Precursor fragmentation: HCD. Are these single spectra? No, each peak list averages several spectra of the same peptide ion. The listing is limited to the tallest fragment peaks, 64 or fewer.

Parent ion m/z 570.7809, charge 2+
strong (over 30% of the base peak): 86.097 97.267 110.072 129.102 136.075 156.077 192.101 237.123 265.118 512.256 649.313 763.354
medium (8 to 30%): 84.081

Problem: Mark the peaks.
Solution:
156.08	y(1)
512.26	y(4)
649.31	y(5)
763.35	y(6)
265.12	b(2)
237.12	a(2)
86.10	L/I immonium
110.07	H immonium
136.08	Y immonium

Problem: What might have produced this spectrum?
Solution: YTINHAREH
Est. probability: 0.99
Could also be: none